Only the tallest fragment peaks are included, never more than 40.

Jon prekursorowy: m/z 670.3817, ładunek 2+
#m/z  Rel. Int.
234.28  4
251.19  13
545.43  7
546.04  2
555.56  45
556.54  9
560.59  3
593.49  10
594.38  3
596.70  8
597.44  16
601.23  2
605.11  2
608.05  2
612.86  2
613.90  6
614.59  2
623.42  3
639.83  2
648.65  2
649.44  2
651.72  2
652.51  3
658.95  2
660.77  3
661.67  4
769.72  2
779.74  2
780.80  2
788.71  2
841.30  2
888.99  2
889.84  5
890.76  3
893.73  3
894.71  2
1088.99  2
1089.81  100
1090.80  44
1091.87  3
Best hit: IHPVLQGMFGLK
Match confidence: very strong
Mass error: +0.5 ppm
Protein match: NmrA-like domain-containing protein (SELMODRAFT_159626, D8SZ88)
Taxon: Selaginella moellendorffii
Order taken from the database: P3-V4, G7-L11
Assigned peaks:
b2-NH3 234.28
b2 251.19
y10^2+ 545.43
b5 560.59
b11^2+ 597.44
y11^2+ 613.90
y6 652.51
precursor-H2O^2+ 661.67
y8 893.73
y8 iso1 894.71
y10 1089.81
y10 iso1 1090.80

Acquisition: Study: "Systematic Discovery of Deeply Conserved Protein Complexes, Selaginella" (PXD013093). The specimen is from Selaginella moellendorffii. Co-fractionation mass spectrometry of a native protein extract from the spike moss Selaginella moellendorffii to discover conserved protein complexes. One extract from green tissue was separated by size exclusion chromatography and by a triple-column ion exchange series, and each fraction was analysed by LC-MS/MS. Sample conditions: run type: fraction series; material: green tissue; extract: native protein extract, size exclusion chromatography; fraction: SEC fraction 26. The protease used was trypsin. Recorded on Orbitrap Fusion Lumos. Fragment tolerance: 0.5 m/z.